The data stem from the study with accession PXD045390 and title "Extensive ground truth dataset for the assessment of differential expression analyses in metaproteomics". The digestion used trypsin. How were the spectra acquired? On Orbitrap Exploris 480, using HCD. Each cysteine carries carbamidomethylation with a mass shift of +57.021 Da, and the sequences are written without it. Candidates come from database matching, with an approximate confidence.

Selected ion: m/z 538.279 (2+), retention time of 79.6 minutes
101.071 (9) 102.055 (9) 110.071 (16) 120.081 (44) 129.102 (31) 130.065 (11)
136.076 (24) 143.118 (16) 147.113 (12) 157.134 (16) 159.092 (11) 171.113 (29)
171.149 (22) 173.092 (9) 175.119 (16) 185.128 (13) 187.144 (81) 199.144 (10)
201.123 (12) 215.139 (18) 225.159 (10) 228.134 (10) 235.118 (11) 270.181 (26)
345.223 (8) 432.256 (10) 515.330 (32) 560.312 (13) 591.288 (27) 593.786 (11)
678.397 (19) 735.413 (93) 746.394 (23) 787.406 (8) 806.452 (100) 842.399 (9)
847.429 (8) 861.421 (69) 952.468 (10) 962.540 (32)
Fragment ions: {"175.119": "y1", "345.223": "y3", "432.256": "y4", "560.312": "y5", "746.394": "y6", "861.421": "y7", "215.139": "b2", "187.144": "a2", "101.071": "Imm-Q", "159.092": "Imm-W"}
Peptide candidates: {"TIDWQSIGR": "99%"}
Mods: none; Molecular formula: C47H74N14O15; Matched intensity: 27%; Precursor neutral mass: 1074.543 Da; Order not shown by the fragments: T1-I2, I7-G8
Probable co-eluting peptide: LGVAGYGLVAR [z=2] - b2 171.113, b3 270.181, y5 515.330, y6 678.397, y7 735.413, y8 806.452, y10 962.540